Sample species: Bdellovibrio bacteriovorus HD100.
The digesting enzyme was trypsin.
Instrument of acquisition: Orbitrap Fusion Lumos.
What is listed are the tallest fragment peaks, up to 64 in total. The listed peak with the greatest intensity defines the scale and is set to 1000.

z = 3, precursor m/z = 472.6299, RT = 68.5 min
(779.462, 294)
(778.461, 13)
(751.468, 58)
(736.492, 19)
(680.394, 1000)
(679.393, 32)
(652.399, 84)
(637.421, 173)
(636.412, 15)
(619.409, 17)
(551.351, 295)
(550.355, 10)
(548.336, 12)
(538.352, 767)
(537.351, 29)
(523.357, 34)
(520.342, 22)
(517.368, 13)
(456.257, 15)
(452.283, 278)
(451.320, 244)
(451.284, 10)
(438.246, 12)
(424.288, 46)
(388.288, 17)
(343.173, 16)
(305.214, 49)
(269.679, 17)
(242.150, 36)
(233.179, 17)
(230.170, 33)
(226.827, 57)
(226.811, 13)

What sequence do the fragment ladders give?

The precursor ion at m/z 472.6299 carries charge 3+, so its neutral mass is 1414.868 Da.

y ladder, starting at 19.018 for water plus a proton, read from the C-terminus:
y1 451.320: +432.302 = K(+304.21)
y2 538.352: +87.032 = S
y3 637.421: +99.069 = V
y4 736.492: +99.071 = V
The whole peptide (MH+) lies 679.38 above the last y ion, matching a gap, not read here

b-ion series, N-terminus onward, starting at 1.007 (a proton):
b1 452.283: +451.276 = F with the terminal +304.21
b2 551.351: +99.068 = V
b3 680.394: +129.043 = E
b4 779.462: +99.068 = V
Mass difference, last b ion to MH+ minus H2O: 618.40 = a gap, not read here

The peptide that matches is [+304.2071]-FVEVVSK[+304.2071], with a calculated mass of 1414.868 Da.

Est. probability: 0.99
Matched peaks:
ion	m/z
y1	451.320
y2	538.352
y2 2+	269.679
y3	637.421
y4	736.492
b1	452.283
b2	551.351
b3	680.394
b4	779.462
y2-H2O	520.342
y3-H2O	619.409
a1	424.288
a2	523.357
a3	652.399
a4	751.468
whole tag	305.214